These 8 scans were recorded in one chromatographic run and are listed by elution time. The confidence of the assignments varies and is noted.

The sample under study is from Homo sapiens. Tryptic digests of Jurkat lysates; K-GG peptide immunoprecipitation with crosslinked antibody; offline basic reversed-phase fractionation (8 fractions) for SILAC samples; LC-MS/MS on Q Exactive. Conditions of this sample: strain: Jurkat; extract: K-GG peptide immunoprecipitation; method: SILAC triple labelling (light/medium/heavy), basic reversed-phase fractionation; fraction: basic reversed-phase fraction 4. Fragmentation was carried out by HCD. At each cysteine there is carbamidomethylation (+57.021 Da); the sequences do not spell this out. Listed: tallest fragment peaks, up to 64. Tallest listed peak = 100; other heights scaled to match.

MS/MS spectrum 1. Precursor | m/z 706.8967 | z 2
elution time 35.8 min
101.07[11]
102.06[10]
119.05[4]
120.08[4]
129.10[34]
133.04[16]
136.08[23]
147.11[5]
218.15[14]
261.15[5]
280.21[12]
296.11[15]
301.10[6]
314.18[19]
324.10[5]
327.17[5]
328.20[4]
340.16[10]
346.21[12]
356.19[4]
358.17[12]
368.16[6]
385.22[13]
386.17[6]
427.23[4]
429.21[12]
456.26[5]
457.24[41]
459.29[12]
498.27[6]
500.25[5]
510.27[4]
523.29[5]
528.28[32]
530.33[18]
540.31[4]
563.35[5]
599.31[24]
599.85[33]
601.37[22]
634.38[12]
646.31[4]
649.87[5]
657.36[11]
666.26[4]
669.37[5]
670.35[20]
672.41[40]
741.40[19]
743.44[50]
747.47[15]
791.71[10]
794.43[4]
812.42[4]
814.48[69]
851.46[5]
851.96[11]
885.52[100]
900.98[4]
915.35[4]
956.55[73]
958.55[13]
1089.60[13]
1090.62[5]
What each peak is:
  459.29 y4
  530.33 y5 +A
  601.37 y6 +A
  672.41 y7 +A
  743.44 y8 +A
  814.48 y9 +A
  885.52 y10 +A
  956.55 y11 +A
  457.24 b4
  741.40 b8
  812.42 b9 +A
  327.17 b7-NH3^2+
  794.43 b9-H2O
Match: (carb)-RSVAAAAAAAAARGR
Reliability: highly likely, 90%
Modified residues: carbamylation on the N-terminus | Calculated monoisotopic mass: 1411.7756 Da | Precursor neutral mass: 1411.779 Da | Order not fixed by the main ion series: R1-A4, A12-R15

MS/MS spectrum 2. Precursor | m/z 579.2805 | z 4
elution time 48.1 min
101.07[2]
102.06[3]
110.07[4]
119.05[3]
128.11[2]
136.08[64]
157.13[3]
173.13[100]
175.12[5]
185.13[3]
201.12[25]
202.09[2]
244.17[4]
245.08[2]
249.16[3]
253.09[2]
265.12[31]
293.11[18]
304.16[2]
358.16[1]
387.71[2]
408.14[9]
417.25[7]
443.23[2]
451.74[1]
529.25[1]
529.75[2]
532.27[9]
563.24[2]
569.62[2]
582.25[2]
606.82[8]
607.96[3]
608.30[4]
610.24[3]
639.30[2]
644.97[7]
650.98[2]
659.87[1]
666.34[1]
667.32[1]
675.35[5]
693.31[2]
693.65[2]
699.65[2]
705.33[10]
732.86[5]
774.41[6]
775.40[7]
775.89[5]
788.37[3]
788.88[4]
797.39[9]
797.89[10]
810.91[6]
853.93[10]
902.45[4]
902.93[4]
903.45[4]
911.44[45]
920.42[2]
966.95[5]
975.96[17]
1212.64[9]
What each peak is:
  417.25 y3 +ERL
  451.74 y7^2+
  1212.64 y10 +PNV
  606.82 y10^2+
  675.35 y11^2+ +H
  732.86 y12^2+ +D
  797.39 y13^2+ +E
  853.93 y14^2+ +L
  569.62 y14^3+
  911.44 y15^2+ +D
  607.96 y15^3+
  975.96 y16^2+ +E
  650.98 y16^3+
  705.33 y17^3+ +Y
  529.25 y17^4+
  201.12 b2 +SL
  443.23 y7-NH3^2+
  666.34 y11-H2O^2+
  788.37 y13-H2O^2+
  788.88 y13-NH3^2+
  902.45 y15-H2O^2+
  902.93 y15-NH3^2+
  966.95 y16-H2O^2+
  173.13 a2
  110.07 imm H
  136.08 imm Y
  608.30 y15^3+ M+1
  797.89 y13^2+ M+1
Match: SLYEDLEDHPNVQ(deam)KDLERL
Reliability: about even, 55%
Next best: SLYEDLEDHPN(deam)VQKDLERL (less likely, 30%)
Source protein: von Hippel-Lindau disease tumor suppressor (VHL, P40337) | Location: 183-201 | Precursor neutral mass: 2313.093 Da

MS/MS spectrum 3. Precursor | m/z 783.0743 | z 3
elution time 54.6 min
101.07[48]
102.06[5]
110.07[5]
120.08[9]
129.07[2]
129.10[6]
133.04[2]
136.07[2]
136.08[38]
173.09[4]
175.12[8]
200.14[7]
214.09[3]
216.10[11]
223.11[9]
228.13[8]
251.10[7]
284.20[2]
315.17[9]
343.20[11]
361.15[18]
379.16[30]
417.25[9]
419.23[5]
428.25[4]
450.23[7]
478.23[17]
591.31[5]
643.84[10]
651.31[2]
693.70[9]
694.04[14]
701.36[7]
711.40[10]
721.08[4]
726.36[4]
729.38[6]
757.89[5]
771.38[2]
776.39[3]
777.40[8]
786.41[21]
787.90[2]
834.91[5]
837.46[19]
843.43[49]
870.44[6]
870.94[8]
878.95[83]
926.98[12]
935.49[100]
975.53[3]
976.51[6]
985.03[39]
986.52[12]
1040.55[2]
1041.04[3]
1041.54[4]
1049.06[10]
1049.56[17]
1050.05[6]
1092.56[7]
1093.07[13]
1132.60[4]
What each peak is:
  417.25 y3 +ERL
  643.84 y10^2+
  701.36 y11^2+ +D
  757.89 y12^2+ +L
  786.41 y13^2+ +G
  843.43 y14^2+ +N
  878.95 y15^2+ +A
  935.49 y16^2+ +L
  985.03 y17^2+ +V
  1049.06 y18^2+ +Q
  1092.56 y19^2+ +S
  251.10 b2 +YS
  379.16 b3 +Q
  478.23 b4 +V
  591.31 b5 +L
  776.39 b7 +AN
  834.91 y14-NH3^2+
  870.44 y15-NH3^2+
  926.98 y16-NH3^2+
  976.51 y17-NH3^2+
  1040.55 y18-NH3^2+
  361.15 b3-H2O
  223.11 a2
  777.40 precursor-NH3^3+
  102.06 imm E
  136.08 imm Y
  870.94 y15-NH3^2+ M+1
  1049.56 y18^2+ M+1
  1093.07 y19^2+ M+1
Match: YSQVLANGLDN(deam)KLREDLERL
Reliability: highly likely, 90%
Modified residues: deamidation on N11 | Calculated monoisotopic mass: 2346.2179 Da | Source protein: Small ribosomal subunit protein uS13 (RPS18, P62269) | Location: 95-114 | Precursor neutral mass: 2346.201 Da | Order not fixed by the main ion series: N11-L17, E18-L20

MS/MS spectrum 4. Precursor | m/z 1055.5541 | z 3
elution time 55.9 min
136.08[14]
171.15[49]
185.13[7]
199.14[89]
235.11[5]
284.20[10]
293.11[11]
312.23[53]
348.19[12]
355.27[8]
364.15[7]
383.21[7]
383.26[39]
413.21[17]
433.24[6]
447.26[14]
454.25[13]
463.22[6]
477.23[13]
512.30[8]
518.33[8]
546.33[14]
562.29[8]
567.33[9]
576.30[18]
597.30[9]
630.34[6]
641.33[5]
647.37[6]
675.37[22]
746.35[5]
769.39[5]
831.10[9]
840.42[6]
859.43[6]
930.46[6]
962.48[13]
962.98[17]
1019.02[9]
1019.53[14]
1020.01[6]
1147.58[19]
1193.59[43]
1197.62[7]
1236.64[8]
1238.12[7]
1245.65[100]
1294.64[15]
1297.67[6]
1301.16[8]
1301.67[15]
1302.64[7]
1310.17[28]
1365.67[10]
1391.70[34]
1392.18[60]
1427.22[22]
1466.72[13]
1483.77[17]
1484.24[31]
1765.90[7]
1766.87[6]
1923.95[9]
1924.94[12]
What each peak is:
  1765.90 y16
  1923.95 y18 +GT
  962.48 y18^2+
  1019.02 y19^2+ +I
  1147.58 y21^2+ +WA
  1245.65 y23^2+ +PV
  1310.17 y24^2+ +E
  1391.70 y25^2+ +Y
  1427.22 y26^2+ +A
  1483.77 y27^2+ +L
  199.14 b2 +VV
  312.23 b3 +L
  383.26 b4 +A
  546.33 b5 +Y
  675.37 b6 +E
  1193.59 y10-NH3
  597.30 y10-NH3^2+
  1236.64 y23-H2O^2+
  1301.16 y24-H2O^2+
  1301.67 y24-NH3^2+
  1197.62 b23-NH3^2+
  171.15 a2
  355.27 a4
  518.33 a5
  647.37 a6
  185.13 int(LA)
  235.11 int(AY)
  284.20 int(VLA)
  293.11 int(YE)
  348.19 int(LAY)
  364.15 int(AYE)
  383.21 int(PVW)
  447.26 int(VLAY)
  454.25 int(PVWA)
  477.23 int(LAYE)
  567.33 int(PVWAI)
  136.08 imm Y
  962.98 y18^2+ M+1
  1019.53 y19^2+ M+1
Match: VVLAYEPVWAIGTGKTATPQ(deam)QAQEVHEKL
Reliability: less likely, 35%
Next best: VVLAYEPVWAIGTGKTATPQQAQ(deam)EVHEKL (less likely, 30%); VVLAYEPVWAIGTGKTATPQQ(deam)AQEVHEKL (less likely, 25%)
Source protein: Triosephosphate isomerase (TPI1, P60174) | Location: 161-189 | Precursor neutral mass: 3163.640 Da

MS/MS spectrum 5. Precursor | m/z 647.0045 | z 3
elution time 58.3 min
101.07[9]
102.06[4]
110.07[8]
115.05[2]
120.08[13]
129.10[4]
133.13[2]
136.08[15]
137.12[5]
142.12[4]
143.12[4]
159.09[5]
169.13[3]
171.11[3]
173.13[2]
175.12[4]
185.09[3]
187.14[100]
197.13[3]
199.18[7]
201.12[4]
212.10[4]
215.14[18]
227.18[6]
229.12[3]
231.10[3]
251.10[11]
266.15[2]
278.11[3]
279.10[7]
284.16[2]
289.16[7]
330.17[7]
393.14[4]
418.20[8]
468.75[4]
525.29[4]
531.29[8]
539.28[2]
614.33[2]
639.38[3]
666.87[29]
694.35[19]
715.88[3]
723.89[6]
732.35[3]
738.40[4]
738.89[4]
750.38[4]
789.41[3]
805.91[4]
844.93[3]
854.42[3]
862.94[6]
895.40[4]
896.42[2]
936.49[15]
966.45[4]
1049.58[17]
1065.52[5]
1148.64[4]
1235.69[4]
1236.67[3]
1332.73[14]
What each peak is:
  936.49 y7
  468.75 y7^2+
  1049.58 y8 +I
  525.29 y8^2+
  1148.64 y9 +V
  1235.69 y10 +S
  1332.73 y11 +P
  666.87 y11^2+
  723.89 y12^2+ +N
  862.94 y14^2+ +DY
  215.14 b2 +TI
  330.17 b3 +D
  854.42 y14-NH3^2+
  197.13 b2-H2O
  187.14 a2
  136.08 imm Y
Match: TIDYNPSVIKYLEN(deam)RI
Reliability: highly likely, 90%
Modified residues: deamidation on N14 | Calculated monoisotopic mass: 1938.0098 Da | Source protein: pre-mRNA 3' end processing protein WDR33 (WDR33, Q9C0J8) | Location: 56-71 | Precursor neutral mass: 1937.992 Da | Order not fixed by the main ion series: T1-I2, K10-I16

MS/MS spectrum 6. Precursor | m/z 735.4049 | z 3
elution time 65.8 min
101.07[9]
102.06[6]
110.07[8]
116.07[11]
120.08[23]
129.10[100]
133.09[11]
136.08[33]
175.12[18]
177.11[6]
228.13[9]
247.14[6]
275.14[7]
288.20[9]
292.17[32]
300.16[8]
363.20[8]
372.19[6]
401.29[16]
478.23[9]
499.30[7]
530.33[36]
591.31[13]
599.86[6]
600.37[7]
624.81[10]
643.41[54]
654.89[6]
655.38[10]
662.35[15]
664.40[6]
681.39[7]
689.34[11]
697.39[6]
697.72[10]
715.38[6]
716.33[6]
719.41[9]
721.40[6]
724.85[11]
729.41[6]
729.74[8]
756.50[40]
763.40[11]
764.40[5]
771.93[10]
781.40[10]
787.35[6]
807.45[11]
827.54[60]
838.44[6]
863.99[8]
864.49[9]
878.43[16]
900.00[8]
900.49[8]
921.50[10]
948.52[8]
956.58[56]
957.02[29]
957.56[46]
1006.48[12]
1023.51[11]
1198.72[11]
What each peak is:
  288.20 y2 +RL
  401.29 y3 +L
  643.41 y5 +EL
  756.50 y6 +L
  807.45 y14^2+
  921.50 y16^2+ +DL
  292.17 b2 +YK
  363.20 b3 +A
  478.23 b4 +D
  591.31 b5 +L
  662.35 b6 +A
  763.40 b7 +T
  878.43 b8 +D
  781.40 b14^2+
  655.38 y11-NH3^2+
  948.52 y17-NH3^2+
  275.14 b2-NH3
  729.41 precursor-H2O^3+
  729.74 precursor-NH3^3+
  300.16 int(ADL)
  102.06 imm E
  136.08 imm Y
Match: YKADLATDQ(deam)KEALLELLRL
Reliability: more likely than not, 80%
Next best: other (less likely, 20%)
Precursor neutral mass: 2203.193 Da

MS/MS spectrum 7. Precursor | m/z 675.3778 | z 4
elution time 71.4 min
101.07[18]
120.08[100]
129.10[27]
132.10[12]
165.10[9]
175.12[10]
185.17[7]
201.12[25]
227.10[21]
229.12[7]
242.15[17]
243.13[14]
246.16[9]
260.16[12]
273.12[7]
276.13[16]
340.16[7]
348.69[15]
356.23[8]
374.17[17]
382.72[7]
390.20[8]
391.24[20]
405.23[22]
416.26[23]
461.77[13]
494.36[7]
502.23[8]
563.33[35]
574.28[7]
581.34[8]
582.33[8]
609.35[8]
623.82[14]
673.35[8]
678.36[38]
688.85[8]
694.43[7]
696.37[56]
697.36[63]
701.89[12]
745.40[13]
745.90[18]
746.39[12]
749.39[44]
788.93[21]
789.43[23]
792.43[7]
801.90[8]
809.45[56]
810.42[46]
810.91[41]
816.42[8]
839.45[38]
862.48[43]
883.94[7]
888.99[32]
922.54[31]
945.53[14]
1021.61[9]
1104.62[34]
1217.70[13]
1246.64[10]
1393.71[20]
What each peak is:
  132.10 y1 +I
  862.48 y8
  888.99 y17^2+
  229.12 b2 +DL
  582.33 b5 +KPQ
  696.37 b6 +N
  348.69 b6^2+
  809.45 b7 +I
  405.23 b7^2+
  922.54 b8 +L
  461.77 b8^2+
  1021.61 b9 +V
  678.36 b6-H2O
  792.43 b7-NH3
  789.43 b15-H2O^2+
  201.12 a2
  242.15 int(GLA)
  243.13 int(Q(deam)I)
  340.16 int(PQN)
  101.07 imm Q
  120.08 imm F
Match: DLKPQNILVTSSGQ(deam)IKLADFGLARI
Reliability: highly likely, 90%
Modified residues: deamidation on Q14 | Calculated monoisotopic mass: 2697.5065 Da | Source protein: Cyclin-dependent kinase 6 (CDK6, Q00534) | Location: 145-169 | Precursor neutral mass: 2697.482 Da | Order not fixed by the main ion series: D1-L2, K3-Q5, T10-L17, A18-R24

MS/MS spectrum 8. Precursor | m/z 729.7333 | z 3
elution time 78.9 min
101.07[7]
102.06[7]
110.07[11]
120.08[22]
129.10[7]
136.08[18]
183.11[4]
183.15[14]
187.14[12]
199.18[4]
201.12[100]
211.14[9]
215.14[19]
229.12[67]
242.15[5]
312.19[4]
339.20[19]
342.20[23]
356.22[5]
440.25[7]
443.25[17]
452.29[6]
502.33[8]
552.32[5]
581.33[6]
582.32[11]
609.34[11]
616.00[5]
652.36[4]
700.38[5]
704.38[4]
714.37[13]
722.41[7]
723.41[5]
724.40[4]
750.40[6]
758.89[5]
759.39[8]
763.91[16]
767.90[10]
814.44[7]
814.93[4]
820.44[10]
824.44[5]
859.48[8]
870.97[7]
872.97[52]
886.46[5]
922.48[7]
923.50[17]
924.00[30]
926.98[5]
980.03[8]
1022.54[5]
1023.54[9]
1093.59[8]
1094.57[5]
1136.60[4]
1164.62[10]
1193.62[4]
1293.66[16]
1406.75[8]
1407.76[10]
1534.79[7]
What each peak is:
  552.32 y5
  609.34 y6 +G
  722.41 y7 +L
  859.48 y8 +H
  1022.54 y9 +Y
  1093.59 y10 +A
  1164.62 y11 +A
  1293.66 y12 +E
  1406.75 y13 +I
  1534.79 y14 +Q
  767.90 y14^2+
  824.44 y15^2+ +I
  872.97 y16^2+ +P
  923.50 y17^2+ +T
  616.00 y17^3+
  980.03 y18^2+ +L
  229.12 b2 +DI
  342.20 b3 +L
  443.25 b4 +T
  758.89 y14-H2O^2+
  759.39 y14-NH3^2+
  724.40 b13-H2O^2+
  926.98 b17-NH3^2+
  201.12 a2
  183.15 int(PI-CO)
  187.14 int(LT-CO)
  211.14 int(PI)
  215.14 int(LT)
  242.15 int(IQ)
  312.19 int(LTP)
  339.20 int(PIQ)
  440.25 int(TPIQ)
  452.29 int(PIQI)
  581.33 int(PIQIE)
  101.07 imm Q
  102.06 imm E
  110.07 imm H
  136.08 imm Y
  924.00 y17^2+ M+1
  1407.76 y13 M+1
Match: DILTPIQIEAAYHLGPHVIS
Reliability: almost certain, 99%
Modified residues: none | Calculated monoisotopic mass: 2186.1736 Da | Source protein: Integrin alpha-4 (ITGA4, P13612) | Location: 570-589 | Precursor neutral mass: 2186.178 Da | Order not fixed by the main ion series: D1-I2, P16-S20